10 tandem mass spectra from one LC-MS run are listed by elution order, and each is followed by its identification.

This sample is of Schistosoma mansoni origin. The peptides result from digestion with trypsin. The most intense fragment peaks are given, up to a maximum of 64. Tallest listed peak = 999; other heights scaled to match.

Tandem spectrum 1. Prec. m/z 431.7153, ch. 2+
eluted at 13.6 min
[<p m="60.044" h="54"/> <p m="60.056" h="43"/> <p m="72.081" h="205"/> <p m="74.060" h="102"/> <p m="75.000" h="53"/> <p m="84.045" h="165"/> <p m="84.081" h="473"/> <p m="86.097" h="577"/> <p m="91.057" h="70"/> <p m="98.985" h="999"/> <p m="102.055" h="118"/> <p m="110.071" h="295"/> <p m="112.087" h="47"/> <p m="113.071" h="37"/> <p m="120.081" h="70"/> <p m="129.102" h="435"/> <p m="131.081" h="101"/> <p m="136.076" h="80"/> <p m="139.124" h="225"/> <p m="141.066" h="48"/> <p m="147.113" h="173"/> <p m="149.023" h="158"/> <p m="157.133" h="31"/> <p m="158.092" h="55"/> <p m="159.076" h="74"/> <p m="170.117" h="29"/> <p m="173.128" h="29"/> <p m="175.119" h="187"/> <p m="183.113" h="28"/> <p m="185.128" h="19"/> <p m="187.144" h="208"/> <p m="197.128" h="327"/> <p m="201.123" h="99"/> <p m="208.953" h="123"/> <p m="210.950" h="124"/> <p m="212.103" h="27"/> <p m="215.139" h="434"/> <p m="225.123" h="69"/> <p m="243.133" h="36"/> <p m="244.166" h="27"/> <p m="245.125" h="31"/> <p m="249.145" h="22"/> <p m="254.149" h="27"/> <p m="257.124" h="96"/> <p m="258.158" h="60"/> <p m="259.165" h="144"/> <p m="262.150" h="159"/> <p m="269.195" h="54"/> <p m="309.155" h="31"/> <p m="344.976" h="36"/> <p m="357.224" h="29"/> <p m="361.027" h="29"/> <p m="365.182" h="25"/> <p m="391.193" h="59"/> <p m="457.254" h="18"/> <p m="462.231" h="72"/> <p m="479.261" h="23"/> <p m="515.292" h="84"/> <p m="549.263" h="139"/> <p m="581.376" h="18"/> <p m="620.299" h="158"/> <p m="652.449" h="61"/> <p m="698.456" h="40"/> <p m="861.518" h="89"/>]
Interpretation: EIASAESR
Posterior probability: 0.99
Alternatives: none
Explained intensity: 30%; Source protein: Putative endophilin B1 (A0A3Q0KS21); Residues: 128-135; Neutral mass: 861.416 Da
Annotated peaks: 86.097: immonium L/I | 215.139: a2+ | 175.119: y1+ | 84.045: immonium E-H2O | 262.150: y2+ | 620.299: y6+ | 549.263: y5+ | 102.055: a1+ | 462.231: y4+ | 225.123: b2-H2O+ | 391.193: y3+ | 158.092: y1-NH3+ | 60.044: immonium S | 112.087: immonium R-NH3 | 243.133: b2+ | 245.125: y2-NH3+

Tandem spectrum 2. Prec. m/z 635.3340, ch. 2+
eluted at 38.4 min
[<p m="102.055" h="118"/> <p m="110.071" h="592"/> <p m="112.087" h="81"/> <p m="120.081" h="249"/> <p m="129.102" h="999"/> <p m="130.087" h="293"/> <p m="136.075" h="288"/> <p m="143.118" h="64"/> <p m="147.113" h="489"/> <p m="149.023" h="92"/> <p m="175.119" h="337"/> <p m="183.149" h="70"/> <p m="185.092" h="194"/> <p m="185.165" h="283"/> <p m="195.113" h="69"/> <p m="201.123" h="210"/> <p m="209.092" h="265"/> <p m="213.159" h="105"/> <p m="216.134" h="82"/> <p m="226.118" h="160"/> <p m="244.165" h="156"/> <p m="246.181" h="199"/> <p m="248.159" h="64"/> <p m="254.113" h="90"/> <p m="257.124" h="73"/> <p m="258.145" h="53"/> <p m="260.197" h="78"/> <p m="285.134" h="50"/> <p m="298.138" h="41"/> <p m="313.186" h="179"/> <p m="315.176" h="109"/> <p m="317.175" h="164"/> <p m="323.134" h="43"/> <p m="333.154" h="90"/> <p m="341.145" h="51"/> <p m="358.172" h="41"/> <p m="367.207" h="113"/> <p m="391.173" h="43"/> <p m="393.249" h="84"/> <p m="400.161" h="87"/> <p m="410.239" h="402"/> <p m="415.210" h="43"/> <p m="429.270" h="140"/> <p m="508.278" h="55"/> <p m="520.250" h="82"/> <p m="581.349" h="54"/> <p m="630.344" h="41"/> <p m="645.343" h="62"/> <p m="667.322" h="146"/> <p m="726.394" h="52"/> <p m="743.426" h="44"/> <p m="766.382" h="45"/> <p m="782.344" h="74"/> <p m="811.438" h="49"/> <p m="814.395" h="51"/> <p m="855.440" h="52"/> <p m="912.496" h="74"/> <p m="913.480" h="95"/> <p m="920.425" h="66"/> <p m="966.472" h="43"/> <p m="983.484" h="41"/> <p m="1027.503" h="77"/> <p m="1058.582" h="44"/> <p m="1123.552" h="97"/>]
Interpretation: NKDGPLHFDVK
Posterior probability: 0.98
Alternatives: none
Explained intensity: 39%; Source protein: Putative merlin/moesin/ezrin/radixin (G4VND1); Residues: 71-81; Neutral mass: 1268.653 Da
Annotated peaks: 129.102: y1-H2O+ | 110.071: immonium H | 147.113: y1+ | 130.087: y1-NH3+ | 120.081: immonium F | 246.181: y2+ | 226.118: b2-NH3+ | 1123.552: b10+ | 400.161: internal HFD | 912.496: y8+ | 645.343: y5+ | 508.278: y4+ | 341.145: b3-NH3+ | 358.172: b3+

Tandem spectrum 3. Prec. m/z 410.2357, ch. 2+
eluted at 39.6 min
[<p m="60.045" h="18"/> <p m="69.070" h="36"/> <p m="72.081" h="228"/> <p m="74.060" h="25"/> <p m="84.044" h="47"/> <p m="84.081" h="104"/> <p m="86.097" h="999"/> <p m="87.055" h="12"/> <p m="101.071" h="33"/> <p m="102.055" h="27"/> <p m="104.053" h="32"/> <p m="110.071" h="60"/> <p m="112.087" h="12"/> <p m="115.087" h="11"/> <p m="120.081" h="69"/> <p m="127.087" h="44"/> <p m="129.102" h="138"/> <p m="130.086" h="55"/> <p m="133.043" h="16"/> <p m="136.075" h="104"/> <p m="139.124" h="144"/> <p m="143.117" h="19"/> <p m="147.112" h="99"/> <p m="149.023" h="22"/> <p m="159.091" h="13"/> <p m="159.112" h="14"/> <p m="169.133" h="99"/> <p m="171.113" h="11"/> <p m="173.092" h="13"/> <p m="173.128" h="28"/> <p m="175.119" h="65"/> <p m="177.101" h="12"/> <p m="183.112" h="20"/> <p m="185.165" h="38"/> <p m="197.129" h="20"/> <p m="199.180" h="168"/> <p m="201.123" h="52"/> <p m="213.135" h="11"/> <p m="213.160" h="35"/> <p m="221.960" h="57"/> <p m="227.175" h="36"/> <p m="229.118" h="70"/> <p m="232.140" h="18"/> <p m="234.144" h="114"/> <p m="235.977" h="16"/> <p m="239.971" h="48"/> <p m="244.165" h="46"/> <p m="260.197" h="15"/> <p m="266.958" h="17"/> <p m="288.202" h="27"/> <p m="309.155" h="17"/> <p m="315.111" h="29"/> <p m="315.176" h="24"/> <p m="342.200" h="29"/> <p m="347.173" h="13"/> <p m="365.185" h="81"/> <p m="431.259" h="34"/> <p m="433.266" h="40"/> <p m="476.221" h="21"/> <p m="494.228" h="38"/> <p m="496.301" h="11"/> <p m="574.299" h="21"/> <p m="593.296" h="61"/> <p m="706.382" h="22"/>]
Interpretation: ILVEMSK
Posterior probability: 0.99
Alternatives: none
Explained intensity: 65%; Source protein: T-complex protein 1 subunit beta (G4VQK1); Residues: 34-40; Neutral mass: 818.457 Da
Annotated peaks: 86.097: immonium L/I | 72.081: immonium V | 199.180: a2+ | 129.102: y1-H2O+ | 234.144: y2+ | 84.081: immonium K-NH3 | 147.112: y1+ | 365.185: y3+ | 229.118: internal VE | 593.296: y5+ | 130.086: y1-NH3+ | 201.123: internal VE-CO | 84.044: immonium E-H2O | 185.165: internal LV-CO | 494.228: y4+ | 227.175: b2+ | 213.160: internal LV | 104.053: immonium M | 342.200: internal LVE | 102.055: immonium E | 706.382: y6+ | 476.221: y4-H2O+ | 60.045: immonium S | 347.173: y3-H2O+

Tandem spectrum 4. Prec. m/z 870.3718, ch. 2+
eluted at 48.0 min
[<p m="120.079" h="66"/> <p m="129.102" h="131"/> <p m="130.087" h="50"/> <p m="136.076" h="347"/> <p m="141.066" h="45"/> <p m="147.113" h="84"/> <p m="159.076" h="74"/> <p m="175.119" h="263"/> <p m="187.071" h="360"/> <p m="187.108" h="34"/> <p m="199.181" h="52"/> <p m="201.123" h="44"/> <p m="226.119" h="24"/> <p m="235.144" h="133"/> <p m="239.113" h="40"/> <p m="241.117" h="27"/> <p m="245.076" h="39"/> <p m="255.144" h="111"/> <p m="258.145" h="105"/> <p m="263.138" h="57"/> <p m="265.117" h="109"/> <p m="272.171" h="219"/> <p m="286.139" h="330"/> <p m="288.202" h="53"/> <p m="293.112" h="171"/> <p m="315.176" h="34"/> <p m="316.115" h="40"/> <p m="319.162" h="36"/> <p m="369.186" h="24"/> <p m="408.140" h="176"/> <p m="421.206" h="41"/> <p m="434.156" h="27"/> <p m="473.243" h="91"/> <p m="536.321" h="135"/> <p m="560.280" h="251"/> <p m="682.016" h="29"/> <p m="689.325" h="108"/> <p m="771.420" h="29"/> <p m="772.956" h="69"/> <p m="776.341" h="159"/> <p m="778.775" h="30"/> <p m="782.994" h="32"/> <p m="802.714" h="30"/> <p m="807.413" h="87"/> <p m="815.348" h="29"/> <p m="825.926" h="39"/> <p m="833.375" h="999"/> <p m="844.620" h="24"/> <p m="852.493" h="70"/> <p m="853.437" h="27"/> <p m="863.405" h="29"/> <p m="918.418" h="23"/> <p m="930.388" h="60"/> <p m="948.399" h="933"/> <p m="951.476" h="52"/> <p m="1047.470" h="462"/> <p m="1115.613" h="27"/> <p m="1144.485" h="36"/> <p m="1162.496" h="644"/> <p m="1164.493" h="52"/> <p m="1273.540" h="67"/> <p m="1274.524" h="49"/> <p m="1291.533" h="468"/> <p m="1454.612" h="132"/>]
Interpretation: GEVYEDVDGSESSNPR
Posterior probability: 0.99
Alternatives: none
Explained intensity: 79%; Source protein: Putative hsp40, subfamily A, members 1,2,4 (G4V805); Residues: 380-395; Neutral mass: 1738.729 Da
Annotated peaks: 833.375: y8+ | 948.399: y9+ | 1162.496: y11+ | 1291.533: y12+ | 1047.470: y10+ | 187.071: b2+ | 136.076: immonium Y | 286.139: b3+ | 175.119: y1+ | 560.280: y5+ | 272.171: y2+ | 408.140: internal YED | 293.112: internal YE | 235.144: internal VY-CO | 1454.612: y13+ | 255.144: y2-NH3+ | 265.117: internal YE-CO | 689.325: y6+ | 258.145: a3+ | 473.243: y4+ | 159.076: a2+ | 1273.540: y12-H2O+ | 930.388: y9-H2O+ | 263.138: internal VY | 1274.524: y12-NH3+ | 245.076: internal ED | 1144.485: y11-H2O+ | 369.186: y3-NH3+

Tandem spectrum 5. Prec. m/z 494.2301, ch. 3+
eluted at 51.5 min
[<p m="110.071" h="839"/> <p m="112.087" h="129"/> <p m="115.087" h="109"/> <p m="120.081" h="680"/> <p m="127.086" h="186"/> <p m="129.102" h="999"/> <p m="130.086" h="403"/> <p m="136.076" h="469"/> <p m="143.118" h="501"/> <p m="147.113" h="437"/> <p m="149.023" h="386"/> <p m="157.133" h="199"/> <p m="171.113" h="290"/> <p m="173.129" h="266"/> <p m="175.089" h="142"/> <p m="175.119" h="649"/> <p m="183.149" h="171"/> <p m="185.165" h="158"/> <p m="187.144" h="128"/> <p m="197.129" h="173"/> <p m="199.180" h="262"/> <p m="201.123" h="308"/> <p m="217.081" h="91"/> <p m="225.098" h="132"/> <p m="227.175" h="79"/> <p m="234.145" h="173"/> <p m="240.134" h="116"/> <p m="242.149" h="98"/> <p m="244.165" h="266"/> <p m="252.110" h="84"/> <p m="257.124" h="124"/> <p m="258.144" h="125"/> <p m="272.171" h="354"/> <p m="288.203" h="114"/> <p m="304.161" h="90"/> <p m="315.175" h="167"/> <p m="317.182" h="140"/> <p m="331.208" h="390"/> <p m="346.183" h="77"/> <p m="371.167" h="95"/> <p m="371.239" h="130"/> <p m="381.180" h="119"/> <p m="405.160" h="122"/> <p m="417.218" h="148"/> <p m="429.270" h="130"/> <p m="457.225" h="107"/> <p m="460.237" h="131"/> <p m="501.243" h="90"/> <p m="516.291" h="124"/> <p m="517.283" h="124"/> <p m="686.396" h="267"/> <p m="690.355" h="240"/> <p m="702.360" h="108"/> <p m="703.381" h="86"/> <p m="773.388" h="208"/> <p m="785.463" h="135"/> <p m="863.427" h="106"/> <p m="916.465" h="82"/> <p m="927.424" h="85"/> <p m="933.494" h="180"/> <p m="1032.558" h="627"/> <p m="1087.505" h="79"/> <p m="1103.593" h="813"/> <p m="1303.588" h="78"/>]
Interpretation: LSESHNFDAVM(+15.99)SK
Posterior probability: 0.90
Alternatives: none
Explained intensity: 31%; Source protein: 14 kDa fatty acid-binding protein (P29498); Residues: 10-22; Neutral mass: 1479.668 Da
Annotated peaks: 129.102: y1-H2O+ | 110.071: immonium H | 120.081: immonium F | 147.113: y1+ | 130.086: y1-NH3+ | 201.123: b2+ | 173.129: a2+ | 234.145: y2+ | 317.182: y3-CH4SO+ | 381.180: y3+ | 863.427: y8-CH4SO+ | 927.424: y8+ | 1303.588: y12-CH4SO+

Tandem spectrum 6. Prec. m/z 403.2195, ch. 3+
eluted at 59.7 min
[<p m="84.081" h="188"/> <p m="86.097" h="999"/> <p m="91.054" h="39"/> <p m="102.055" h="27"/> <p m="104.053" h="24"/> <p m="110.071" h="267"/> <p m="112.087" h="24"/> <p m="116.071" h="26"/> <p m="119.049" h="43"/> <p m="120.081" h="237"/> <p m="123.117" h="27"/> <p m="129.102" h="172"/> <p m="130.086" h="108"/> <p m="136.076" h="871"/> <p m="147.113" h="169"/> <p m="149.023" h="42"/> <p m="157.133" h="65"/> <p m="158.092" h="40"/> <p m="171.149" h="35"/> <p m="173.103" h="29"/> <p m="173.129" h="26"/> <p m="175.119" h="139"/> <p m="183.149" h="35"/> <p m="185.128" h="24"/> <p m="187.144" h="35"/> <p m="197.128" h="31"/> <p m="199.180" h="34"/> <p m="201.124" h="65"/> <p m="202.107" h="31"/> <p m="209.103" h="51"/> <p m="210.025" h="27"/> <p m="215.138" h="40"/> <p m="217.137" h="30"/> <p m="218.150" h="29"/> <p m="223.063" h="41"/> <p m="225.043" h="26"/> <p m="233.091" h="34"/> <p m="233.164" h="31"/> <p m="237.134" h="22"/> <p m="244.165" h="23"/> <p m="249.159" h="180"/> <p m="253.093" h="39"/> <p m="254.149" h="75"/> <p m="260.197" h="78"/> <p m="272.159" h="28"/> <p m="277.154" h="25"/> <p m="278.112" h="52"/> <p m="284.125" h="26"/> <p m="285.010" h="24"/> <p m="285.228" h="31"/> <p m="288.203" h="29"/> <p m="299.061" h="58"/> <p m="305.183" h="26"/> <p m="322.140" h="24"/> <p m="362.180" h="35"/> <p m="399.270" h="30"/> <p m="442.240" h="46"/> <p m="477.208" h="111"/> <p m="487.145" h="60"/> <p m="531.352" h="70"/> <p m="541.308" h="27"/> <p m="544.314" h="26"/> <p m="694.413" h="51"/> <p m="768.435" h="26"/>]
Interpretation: YLYNLVHASK
Posterior probability: 0.99
Alternatives: none
Explained intensity: 60%; Neutral mass: 1206.637 Da
Annotated peaks: 86.097: immonium L/I | 136.076: immonium Y | 110.071: immonium H | 84.081: immonium K-NH3 | 249.159: a2+ | 129.102: y1-H2O+ | 147.113: y1+ | 130.086: y1-NH3+ | 278.112: internal YN | 209.103: internal HA | 442.240: y4+ | 541.308: y5+ | 305.183: y3+ | 768.435: y7+ | 277.154: b2+ | 237.134: internal VH

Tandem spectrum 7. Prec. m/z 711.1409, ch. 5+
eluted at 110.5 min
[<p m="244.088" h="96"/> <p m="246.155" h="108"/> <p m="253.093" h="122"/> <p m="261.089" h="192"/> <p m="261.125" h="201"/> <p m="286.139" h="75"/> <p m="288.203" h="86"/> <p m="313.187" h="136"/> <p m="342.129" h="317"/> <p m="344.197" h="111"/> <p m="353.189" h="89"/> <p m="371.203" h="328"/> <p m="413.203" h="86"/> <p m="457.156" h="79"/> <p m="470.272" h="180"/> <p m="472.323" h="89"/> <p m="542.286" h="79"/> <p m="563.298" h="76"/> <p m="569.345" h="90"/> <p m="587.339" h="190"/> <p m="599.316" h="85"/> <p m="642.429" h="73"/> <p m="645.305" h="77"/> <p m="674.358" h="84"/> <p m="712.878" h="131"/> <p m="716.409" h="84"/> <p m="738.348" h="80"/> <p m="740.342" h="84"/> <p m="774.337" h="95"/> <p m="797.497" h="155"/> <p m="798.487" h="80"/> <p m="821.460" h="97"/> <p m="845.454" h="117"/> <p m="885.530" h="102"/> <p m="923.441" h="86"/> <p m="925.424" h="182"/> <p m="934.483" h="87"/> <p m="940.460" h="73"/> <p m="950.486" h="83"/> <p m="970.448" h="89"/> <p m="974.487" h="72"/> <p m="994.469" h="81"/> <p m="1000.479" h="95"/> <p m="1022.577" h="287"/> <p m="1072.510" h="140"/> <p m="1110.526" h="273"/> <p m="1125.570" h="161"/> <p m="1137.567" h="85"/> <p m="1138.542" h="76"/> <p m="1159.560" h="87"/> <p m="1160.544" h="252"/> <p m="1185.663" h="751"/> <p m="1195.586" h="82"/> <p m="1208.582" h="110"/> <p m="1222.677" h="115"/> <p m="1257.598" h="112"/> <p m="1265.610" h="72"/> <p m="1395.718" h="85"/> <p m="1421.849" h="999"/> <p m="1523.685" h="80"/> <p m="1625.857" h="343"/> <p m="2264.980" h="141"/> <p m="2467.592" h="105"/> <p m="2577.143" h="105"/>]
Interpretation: IM(+15.99)PSKPVFLTC(+57.02)HDLGC(+57.02)NHYQYEEFVVHSK
Posterior probability: 0.90
Alternatives: none
Explained intensity: 14%; Source protein: Ndr family, putative (A0A3Q0KBB7); Residues: 29-57; Neutral mass: 3550.668 Da
Annotated peaks: 371.203: y3+ | 261.125: b2+ | 470.272: y4+ | 845.454: y7+ | 569.345: y5+ | 353.189: y3-H2O+ | 1137.567: y9+ | 716.409: y6+ | 1265.610: y10+ | 974.487: y8+

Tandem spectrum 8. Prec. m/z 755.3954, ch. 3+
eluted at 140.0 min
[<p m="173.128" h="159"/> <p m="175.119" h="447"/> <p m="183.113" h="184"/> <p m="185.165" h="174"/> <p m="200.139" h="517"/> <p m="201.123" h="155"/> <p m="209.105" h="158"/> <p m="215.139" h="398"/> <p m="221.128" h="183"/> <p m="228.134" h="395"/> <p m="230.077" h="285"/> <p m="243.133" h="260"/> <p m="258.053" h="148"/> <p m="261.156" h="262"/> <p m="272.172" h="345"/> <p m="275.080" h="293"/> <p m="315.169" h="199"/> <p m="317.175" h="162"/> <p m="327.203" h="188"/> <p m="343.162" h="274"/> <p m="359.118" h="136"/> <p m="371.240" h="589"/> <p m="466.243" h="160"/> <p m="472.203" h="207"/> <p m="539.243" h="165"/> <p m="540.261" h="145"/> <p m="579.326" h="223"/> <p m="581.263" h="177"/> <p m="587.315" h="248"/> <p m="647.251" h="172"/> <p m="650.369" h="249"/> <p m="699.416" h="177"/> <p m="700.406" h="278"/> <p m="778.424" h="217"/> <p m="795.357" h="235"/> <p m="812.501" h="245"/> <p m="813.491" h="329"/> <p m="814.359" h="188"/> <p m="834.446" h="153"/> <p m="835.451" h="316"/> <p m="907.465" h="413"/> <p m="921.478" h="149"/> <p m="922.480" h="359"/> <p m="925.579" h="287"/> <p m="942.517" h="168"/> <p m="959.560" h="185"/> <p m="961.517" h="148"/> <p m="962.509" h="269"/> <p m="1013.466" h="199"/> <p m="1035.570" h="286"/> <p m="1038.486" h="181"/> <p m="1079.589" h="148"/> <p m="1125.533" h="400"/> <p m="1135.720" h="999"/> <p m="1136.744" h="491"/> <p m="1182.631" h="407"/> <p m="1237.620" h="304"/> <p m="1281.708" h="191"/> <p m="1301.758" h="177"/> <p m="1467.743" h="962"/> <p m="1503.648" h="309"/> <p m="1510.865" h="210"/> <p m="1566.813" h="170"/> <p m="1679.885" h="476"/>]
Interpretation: IEDNIIVTETGHELLTDVPR
Posterior probability: 0.99
Alternatives: none
Explained intensity: 31%; Source protein: Xaa-Pro dipeptidase (A0A3Q0KJ07); Residues: 465-484; Neutral mass: 2263.164 Da
Annotated peaks: 1467.743: y13+ | 371.240: y3+ | 1679.885: y15+ | 175.119: y1+ | 215.139: a2+ | 272.172: y2+ | 813.491: y7+ | 700.406: y6+ | 343.162: internal DNI | 243.133: b2+ | 587.315: y5+ | 472.203: b4+ | 1566.813: y14+ | 942.517: y8+ | 1079.589: y9+ | 359.118: internal EDN
Likely interfering peptide: LSNHEVDFAQSMEQALQYR [z=3] - 201.123: b2+ | 466.243: y3+ | 579.326: y4+ | 778.424: y6+ | 795.357: b7+ | 907.465: y7+ | 1013.466: b9+ | 1125.533: y9+

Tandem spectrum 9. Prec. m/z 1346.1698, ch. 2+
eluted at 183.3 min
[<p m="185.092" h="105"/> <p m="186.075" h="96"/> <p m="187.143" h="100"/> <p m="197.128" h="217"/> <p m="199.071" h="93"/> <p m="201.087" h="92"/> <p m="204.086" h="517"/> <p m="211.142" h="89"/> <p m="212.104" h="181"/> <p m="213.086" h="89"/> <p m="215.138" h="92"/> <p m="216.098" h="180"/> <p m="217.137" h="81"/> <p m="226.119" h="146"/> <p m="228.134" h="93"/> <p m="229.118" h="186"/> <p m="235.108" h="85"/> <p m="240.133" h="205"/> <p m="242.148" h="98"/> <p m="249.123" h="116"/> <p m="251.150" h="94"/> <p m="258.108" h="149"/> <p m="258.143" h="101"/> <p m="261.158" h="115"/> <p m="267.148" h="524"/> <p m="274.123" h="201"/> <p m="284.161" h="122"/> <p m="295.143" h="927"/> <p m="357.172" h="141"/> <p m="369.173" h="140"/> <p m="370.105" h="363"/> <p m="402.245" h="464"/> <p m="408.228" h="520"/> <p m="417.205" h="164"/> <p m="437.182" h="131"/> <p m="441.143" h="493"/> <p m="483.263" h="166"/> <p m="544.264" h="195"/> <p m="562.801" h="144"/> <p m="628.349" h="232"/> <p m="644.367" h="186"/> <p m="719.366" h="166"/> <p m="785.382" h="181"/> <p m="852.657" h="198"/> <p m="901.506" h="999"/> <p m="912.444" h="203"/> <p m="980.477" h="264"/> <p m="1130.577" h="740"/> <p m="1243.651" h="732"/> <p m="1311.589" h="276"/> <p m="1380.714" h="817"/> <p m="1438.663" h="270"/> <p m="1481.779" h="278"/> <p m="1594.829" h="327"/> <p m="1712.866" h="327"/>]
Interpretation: FFLIEDM(+15.99)ANLTHLNDASVLENLR
Posterior probability: 0.90
Alternatives: none
Explained intensity: 54%; Neutral mass: 2690.325 Da
Annotated peaks: 901.506: y8+ | 295.143: b2+ | 1380.714: y12+ | 1130.577: y10+ | 1243.651: y11+ | 267.148: a2+ | 408.228: b3+ | 402.245: y3+ | 1594.829: y14+ | 1481.779: y13+ | 197.128: internal LT-H2O | 240.133: internal ASV-H2O | 644.367: y5+ | 357.172: internal LEN | 261.158: internal FL | 258.143: internal ASV | 187.143: internal LT-CO | 251.150: internal HL | 228.134: internal NL | 215.138: internal LT

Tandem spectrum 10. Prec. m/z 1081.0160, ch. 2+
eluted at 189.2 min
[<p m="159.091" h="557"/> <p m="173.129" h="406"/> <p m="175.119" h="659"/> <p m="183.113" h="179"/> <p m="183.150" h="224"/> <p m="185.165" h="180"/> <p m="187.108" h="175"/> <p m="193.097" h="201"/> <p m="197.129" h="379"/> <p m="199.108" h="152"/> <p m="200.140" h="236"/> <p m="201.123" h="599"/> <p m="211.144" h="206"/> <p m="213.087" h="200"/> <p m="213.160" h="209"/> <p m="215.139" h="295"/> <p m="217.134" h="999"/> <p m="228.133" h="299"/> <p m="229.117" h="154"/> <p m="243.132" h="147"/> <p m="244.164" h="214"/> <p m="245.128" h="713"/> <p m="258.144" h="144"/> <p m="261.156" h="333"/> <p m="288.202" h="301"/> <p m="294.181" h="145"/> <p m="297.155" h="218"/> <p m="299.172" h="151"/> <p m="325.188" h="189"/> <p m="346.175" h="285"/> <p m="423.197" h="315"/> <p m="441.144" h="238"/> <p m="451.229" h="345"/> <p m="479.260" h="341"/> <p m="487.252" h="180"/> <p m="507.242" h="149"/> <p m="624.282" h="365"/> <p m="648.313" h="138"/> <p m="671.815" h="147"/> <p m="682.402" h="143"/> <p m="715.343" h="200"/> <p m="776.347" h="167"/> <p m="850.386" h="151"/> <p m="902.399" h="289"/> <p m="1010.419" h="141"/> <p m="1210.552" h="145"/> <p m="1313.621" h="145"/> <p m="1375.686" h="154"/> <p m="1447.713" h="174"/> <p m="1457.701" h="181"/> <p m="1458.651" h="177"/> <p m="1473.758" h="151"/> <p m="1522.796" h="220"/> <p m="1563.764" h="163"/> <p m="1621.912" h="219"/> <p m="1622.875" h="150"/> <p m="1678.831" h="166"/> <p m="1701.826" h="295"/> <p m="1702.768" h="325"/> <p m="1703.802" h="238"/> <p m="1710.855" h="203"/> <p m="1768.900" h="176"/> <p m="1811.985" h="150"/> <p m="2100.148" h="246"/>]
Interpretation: LTPFPFTFSLC(+57.02)AMC(+57.02)NQVK
Posterior probability: 0.90
Alternatives: none
Explained intensity: 11%; Source protein: Putative mitochondrial import receptor subunit tom40 (G4VRE1); Residues: 289-306; Neutral mass: 2160.017 Da
Annotated peaks: 197.129: b2-H2O+ | 1702.768: y14+ | 215.139: b2+ | 1458.651: y12+ | 850.386: y7+ | 294.181: b3-H2O+ | 1010.419: y8+ | 648.313: y5+